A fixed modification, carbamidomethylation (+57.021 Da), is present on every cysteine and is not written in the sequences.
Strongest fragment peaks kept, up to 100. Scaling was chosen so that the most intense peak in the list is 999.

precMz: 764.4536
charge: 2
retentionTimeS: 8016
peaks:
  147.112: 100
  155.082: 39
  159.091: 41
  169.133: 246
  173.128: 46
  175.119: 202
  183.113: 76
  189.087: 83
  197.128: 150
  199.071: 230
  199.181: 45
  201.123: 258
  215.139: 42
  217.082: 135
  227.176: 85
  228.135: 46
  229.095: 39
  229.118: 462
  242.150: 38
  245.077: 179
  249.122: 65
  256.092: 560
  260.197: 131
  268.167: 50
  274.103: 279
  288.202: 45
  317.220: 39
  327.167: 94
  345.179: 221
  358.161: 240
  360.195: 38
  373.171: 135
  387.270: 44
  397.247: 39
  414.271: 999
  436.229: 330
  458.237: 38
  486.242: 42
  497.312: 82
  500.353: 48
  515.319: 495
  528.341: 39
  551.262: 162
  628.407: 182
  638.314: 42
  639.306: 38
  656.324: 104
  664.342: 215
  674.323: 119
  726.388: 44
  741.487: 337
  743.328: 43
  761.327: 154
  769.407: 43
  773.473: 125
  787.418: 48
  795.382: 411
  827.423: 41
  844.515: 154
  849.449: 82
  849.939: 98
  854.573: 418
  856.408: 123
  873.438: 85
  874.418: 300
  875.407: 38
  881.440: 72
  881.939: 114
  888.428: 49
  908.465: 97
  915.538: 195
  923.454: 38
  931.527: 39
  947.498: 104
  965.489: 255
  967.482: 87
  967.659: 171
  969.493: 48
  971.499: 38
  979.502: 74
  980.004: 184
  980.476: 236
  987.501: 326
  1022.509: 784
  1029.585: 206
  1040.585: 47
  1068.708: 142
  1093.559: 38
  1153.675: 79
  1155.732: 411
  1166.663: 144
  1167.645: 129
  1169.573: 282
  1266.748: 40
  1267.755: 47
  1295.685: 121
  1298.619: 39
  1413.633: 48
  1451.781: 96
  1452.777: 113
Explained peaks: y1 147.112, y2 260.197, y3 317.220, y4 414.271, y5 515.319, y6 628.407, y7 741.487, y8 854.573, y9 967.659, y10 1068.708, y11 1155.732, b2 217.082, b3 274.103, b4 373.171, b8 787.418, y4-NH3 397.247, y5-H2O 497.312, b2-H2O 199.071, b3-H2O 256.092, b7-H2O 656.324, b8-H2O 769.407, a2 189.087, a4 345.179, PGI internal 268.167
Top hit: DTGVSTLLLITPGIK 99%
PTMs: none
Molecular formula: C69H122N16O22
Calculated monoisotopic mass: 1526.8920 Da
Mass error: +0.4 ppm
Intensity explained: 36%
Cleavages seen: 13 of 14
Protein match: Short-chain dehydrogenase (B9G79_03725, A0A1Z3N5I8)
Species: Bdellovibrio bacteriovorus
Precursor neutral mass: 1526.893 Da
Residues the ladder does not order: D1-T2

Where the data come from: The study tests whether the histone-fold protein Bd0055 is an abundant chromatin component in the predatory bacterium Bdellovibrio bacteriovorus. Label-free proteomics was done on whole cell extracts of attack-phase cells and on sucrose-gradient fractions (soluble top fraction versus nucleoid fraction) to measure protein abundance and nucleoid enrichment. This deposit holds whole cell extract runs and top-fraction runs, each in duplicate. Protein cleavage by trypsin. Acquired with HCD fragmentation.